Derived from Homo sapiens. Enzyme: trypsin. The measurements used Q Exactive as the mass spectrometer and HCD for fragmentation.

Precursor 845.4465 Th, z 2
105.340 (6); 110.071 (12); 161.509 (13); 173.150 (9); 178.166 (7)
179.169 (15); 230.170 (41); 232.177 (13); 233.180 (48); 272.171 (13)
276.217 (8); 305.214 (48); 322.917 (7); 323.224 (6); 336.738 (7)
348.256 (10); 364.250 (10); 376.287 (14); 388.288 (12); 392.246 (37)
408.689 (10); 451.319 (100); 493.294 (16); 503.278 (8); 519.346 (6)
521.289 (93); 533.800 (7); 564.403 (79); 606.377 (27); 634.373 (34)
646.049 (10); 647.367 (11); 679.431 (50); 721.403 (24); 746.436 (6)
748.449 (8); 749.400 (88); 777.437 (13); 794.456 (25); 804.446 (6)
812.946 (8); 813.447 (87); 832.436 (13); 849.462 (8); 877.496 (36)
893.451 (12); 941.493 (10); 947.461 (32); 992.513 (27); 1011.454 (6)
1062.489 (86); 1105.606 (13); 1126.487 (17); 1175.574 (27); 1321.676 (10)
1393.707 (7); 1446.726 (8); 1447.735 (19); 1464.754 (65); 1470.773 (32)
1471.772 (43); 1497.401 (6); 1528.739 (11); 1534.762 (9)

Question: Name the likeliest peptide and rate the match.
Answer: [TMTpro]-SEIDM[Oxidation]N[Deamidated]DIK[TMTpro] 99%

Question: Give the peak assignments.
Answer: cleaved tag 305.214; a1+ 364.250; b1+ 392.246; y1+ 451.319; a2+ 493.294; b2-H2O+ 503.278; b2+ 521.289; y2+ 564.403; a3+ 606.377; b3+ 634.373; y3+ 679.431; a4+ 721.403; b4+ 749.400; y4-NH3+ 777.437; y4+ 794.456; precursor-CH4SO++ 813.447; b5-CH4SO+ 832.436; y5-CH4SO+ 877.496; y5+ 941.493; b6-CH4SO+ 947.461; b6+ 1011.454; b7-CH4SO+ 1062.489; y7-CH4SO+ 1105.606; b7+ 1126.487; b8-CH4SO+ 1175.574

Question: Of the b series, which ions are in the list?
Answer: b1, b2, b3, b4, b6 and b7.

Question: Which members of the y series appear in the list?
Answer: y1, y2, y3, y4 and y5.